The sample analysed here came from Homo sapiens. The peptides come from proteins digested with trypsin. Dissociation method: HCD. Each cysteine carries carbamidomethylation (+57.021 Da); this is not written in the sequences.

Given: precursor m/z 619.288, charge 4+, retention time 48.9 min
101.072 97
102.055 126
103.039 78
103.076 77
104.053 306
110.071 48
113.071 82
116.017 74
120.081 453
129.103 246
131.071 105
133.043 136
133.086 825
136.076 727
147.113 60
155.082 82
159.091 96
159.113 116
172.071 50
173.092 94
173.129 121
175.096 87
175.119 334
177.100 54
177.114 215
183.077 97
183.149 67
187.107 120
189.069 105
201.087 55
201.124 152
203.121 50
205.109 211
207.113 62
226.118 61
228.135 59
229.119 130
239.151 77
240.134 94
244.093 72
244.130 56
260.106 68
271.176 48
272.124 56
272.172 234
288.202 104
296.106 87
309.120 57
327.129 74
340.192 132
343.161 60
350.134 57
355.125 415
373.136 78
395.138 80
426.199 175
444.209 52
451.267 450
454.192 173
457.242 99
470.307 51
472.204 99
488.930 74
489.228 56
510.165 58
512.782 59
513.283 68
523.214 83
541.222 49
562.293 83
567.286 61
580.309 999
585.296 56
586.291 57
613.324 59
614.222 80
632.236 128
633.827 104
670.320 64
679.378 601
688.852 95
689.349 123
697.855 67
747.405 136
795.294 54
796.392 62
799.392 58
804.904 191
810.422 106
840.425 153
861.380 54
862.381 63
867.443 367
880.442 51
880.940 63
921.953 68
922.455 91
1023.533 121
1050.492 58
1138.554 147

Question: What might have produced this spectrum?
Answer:
- EAGDVCYADVQKDGVGMVEYLR - 99%

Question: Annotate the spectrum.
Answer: 175.12 y(1) | 288.20 y(2) | 451.27 y(3) | 580.31 y(4) | 679.38 y(5) | 340.19 y(5)++ | 810.42 y(6) | 867.44 y(7) | 1023.53 y(9) | 1138.55 y(10) | 633.83 y(11)++ | 697.86 y(12)++ | 747.41 y(13)++ | 804.90 y(14)++ | 840.43 y(15)++ | 921.95 y(16)++ | 201.09 b(2) | 373.14 b(4) | 472.20 b(5) | 632.24 b(6) | 795.29 b(7) | 271.18 y(2)-NH3 | 562.29 y(4)-H2O | 688.85 y(12)-H2O++ | 689.35 y(12)-NH3++ | 796.39 y(14)-NH3++ | 183.08 b(2)-H2O | 355.13 b(4)-H2O | 454.19 b(5)-H2O | 614.22 b(6)-H2O | 102.06 a(1) | 173.09 a(2) | 444.21 a(5) | 189.07 GM internal | 201.12 VE-CO internal | 228.14 VQ internal | 229.12 VE internal | 244.09 AGD internal | 244.13 KD internal | 260.11 VC internal | 272.12 GDV internal | 343.16 DVQ internal | 350.13 YAD internal | 395.14 CYA internal | 510.17 CYAD internal | 101.07 imm(Q) | 104.05 imm(M) | 133.04 imm(C(cam)) | 136.08 imm(Y) | 922.46 y(16)++ isotope

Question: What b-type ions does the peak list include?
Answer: b2, b4, b5, b6 and b7.

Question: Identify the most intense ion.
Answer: m/z 580.309 = y(4); the last 4 residues (EYLR), charge 1+.

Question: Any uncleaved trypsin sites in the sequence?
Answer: The sequence shows 1: after K12.